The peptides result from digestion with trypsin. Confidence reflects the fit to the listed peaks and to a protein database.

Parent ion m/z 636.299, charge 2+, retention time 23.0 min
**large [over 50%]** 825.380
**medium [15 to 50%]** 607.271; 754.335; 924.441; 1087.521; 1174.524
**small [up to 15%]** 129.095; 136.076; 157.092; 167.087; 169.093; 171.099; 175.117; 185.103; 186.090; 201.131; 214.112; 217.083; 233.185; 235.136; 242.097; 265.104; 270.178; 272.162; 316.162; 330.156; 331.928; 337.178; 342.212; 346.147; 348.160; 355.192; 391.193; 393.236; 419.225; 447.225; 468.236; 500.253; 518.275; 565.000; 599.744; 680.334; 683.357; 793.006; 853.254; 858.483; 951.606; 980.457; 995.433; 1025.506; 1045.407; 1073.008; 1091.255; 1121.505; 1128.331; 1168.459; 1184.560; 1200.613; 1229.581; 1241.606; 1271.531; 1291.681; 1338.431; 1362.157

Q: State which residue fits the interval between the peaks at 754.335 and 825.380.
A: The interval measures 71.045 and matches alanine (A), residue mass 71.037.

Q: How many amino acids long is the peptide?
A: Its length is 11 residues.

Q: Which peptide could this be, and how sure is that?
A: PSYVAFTDSER, probability 99%

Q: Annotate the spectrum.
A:
136.076  immonium Y
175.117  y(1)
217.083  internal TD
348.160  b(3)
391.193  y(3)
447.225  b(4)
500.253  b(5)-H2O
607.271  y(5)
754.335  y(6)
825.380  y(7)
924.441  y(8)
1087.521  y(9)
1174.524  y(10)

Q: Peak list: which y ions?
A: y1, y3, y5, y6, y7, y8, y9 and y10.